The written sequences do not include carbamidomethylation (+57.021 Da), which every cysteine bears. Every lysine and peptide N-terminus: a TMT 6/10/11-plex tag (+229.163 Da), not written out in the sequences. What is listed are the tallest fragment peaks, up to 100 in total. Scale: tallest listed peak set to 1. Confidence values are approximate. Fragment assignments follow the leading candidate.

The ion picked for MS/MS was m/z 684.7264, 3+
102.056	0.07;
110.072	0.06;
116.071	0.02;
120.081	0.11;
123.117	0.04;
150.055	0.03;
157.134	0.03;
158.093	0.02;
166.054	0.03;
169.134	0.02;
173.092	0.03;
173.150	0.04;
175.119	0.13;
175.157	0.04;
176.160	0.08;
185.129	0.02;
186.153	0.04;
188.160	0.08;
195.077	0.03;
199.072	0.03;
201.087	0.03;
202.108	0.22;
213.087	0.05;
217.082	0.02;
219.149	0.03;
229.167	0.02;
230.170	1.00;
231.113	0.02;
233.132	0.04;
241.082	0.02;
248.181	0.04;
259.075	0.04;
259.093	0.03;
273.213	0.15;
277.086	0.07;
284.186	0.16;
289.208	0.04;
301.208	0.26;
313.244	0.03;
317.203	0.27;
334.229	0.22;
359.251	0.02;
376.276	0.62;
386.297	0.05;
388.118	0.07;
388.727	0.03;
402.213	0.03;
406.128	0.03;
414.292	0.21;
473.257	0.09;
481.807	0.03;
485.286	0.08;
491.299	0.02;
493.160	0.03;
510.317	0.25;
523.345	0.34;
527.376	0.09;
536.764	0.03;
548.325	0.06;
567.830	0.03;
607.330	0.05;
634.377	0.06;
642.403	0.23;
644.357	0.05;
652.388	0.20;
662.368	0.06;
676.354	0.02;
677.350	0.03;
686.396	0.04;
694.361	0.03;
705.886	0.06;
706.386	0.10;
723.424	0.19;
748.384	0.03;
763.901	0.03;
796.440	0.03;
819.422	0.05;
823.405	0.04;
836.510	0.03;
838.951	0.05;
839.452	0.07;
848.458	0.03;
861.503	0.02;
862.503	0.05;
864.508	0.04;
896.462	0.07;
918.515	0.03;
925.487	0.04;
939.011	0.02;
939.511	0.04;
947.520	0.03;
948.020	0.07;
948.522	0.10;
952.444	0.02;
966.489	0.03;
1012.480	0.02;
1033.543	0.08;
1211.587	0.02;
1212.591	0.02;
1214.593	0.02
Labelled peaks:
376.276 → y1
491.299 → y2
548.325 → y3
662.368 → y4
510.317 → y5^2
567.830 → y6^2
705.886 → y8^2
301.208 → b1
414.292 → b2
527.376 → b3
642.403 → b4
918.515 → b6
1033.543 → b7
838.951 → b11^2
359.251 → y1-NH3
644.357 → y4-H2O
273.213 → a1
386.297 → a2
102.056 → imm(E)
120.081 → imm(F)
230.170 → tag ion
706.386 → y8^2 isotope
839.452 → b11^2 isotope
What it could be:
- ALLDFEDKNGDK (prob. 99%)
Monoisotopic mass: 2051.1508 Da
Precursor mass error: +3.2 ppm
Intensity explained: 46%
Protein's organism: Mus musculus
Observed mass: 2051.157 Da
Likely co-fragmented peptide: AGDFGAAFVER, charge 2, m/z 684.86; its peaks: y1 175.119, b3 473.257, b5 677.350, b6 748.384, b7 819.422, y8 896.462, b8 966.489

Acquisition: The sample is from Mus musculus. Recorded for this sample: strain: C57BL/6 background; material: tibialis anterior muscle; health: mixed: healthy and Duchenne muscular dystrophy models; time: 16 weeks of age; multiplexed genotypes: wild type, mdx, mdx52 (3 mice each); fraction: IEF fraction 36. Digestion was done with trypsin. Fragmentation: HCD; instrument: Q Exactive.